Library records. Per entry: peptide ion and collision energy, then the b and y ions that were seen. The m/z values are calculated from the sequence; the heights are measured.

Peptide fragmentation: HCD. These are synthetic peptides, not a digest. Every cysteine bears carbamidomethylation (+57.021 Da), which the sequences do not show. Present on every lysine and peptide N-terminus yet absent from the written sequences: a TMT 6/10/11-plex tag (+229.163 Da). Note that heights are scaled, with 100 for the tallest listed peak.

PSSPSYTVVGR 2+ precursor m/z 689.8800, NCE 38
175.119	91	y1
232.140	22	y2
331.209	12	y3
414.255	52	b2
430.277	14	y4
501.287	76	b3
531.325	14	y5
685.372	45	b5
694.388	8	y6
781.420	6	y7
848.435	44	b6
878.473	100	y8
949.483	73	b7
965.505	38	y9
1048.551	43	b8
1052.537	29	y10
1147.620	13	b9

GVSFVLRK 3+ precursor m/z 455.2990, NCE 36
266.692	4	y2^2
287.192	10	b1
323.234	5	y3^2
372.768	4	y4^2
376.276	71	y1
386.260	19	b2
446.303	5	y5^2
473.292	66	b3
489.819	14	y6^2
494.811	16	b7^2
532.377	2	y2
539.353	8	y7^2
620.361	100	b4
645.461	3	y3
719.429	50	b5
832.513	11	b6
891.598	2	y5
978.630	7	y6

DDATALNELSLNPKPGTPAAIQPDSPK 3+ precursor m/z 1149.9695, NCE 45
345.197	29	b1
376.276	60	y1
460.224	100	b2
473.328	83	y2
531.261	37	b3
560.361	80	y3
632.309	76	b4
703.346	97	b5
754.420	7	y13^2
772.440	51	y5
816.430	50	b6
900.499	3	y6
930.473	45	b7
971.038	4	b14^2
1059.516	50	b8
1084.620	4	y8
1172.600	16	b9
1252.710	6	y10
1259.632	12	b10
1486.759	5	b12

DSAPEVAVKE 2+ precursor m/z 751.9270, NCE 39
345.197	100	b1
432.229	41	b2
503.266	48	b3
505.318	39	y2
604.387	17	y3
675.424	31	y4
678.400	16	b9^2
729.362	36	b5
774.492	13	y5
828.430	32	b6
899.467	27	b7
998.536	9	b8
1000.588	39	y7
1158.657	20	y9

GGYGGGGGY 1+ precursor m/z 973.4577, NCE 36
182.081	8	y1
239.103	9	y2
287.192	50	b1
296.124	4	y3
344.213	100	b2
353.146	4	y4
467.188	6	y6
507.276	83	b3
564.298	79	b4
621.319	62	b5
678.341	48	b6
735.362	45	b7
792.384	25	b8

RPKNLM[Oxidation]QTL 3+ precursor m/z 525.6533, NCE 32
132.102	57	y1
193.639	35	b1^2
233.150	100	y2
361.208	8	y3
386.271	19	b1
420.795	14	b3^2
477.816	35	b4^2
534.358	35	b5^2
595.344	8	y8^2
607.876	38	b6^2
671.905	43	b7^2
722.429	19	b8^2